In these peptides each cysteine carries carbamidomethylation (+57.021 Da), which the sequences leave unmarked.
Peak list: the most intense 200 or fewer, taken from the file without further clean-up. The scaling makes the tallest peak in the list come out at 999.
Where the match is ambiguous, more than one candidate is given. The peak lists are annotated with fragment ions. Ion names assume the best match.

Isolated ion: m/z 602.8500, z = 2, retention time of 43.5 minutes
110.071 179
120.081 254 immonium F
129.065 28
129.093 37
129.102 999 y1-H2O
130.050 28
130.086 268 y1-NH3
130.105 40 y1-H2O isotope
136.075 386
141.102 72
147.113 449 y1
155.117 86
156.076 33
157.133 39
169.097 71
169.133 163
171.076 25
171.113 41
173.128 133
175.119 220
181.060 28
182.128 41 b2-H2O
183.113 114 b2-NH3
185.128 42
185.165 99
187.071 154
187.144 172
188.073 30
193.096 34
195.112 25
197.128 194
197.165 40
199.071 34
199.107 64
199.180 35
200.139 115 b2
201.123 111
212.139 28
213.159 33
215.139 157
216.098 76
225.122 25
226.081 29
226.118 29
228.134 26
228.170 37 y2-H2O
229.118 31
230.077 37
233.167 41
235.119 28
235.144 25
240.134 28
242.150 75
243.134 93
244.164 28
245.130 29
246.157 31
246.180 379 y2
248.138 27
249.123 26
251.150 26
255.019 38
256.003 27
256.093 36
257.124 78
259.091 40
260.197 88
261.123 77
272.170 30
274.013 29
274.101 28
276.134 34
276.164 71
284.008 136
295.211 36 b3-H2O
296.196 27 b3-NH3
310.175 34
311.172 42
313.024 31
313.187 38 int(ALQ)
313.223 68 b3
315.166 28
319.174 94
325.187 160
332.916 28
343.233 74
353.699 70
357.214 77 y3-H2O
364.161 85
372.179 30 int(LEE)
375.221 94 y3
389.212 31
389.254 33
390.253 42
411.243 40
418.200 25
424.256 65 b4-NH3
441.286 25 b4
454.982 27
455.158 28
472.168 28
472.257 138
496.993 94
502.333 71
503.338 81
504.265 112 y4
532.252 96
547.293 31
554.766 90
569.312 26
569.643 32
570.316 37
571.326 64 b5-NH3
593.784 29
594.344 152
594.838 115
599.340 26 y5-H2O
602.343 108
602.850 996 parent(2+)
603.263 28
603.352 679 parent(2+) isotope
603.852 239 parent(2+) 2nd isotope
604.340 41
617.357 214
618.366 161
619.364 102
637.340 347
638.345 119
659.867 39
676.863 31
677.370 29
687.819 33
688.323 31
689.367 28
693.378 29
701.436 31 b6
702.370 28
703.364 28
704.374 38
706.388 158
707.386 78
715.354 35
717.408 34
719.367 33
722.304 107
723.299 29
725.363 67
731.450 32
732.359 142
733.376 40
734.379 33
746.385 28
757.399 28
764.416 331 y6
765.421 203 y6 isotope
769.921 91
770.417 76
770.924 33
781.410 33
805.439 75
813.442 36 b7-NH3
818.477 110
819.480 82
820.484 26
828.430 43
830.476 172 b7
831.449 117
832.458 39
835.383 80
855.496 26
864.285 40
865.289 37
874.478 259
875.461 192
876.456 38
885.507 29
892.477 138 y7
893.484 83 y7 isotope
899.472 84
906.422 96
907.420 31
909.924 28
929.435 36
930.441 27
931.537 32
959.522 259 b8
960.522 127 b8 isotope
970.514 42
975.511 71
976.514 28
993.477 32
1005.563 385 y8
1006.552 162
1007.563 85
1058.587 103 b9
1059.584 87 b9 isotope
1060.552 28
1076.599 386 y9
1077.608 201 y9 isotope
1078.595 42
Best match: KALQFLEEVK 99%
Chemical formula: C56H93N13O16
Matched intensity: 42%
Cleavages seen: 8 of 9
Protein: T-complex protein 1 subunit zeta (CCT6A, P40227)
Protein positions: 129-138
Protein's organism: Homo sapiens
Measured neutral mass: 1203.685 Da

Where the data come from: Source organism: Homo sapiens. Dissociation method: HCD.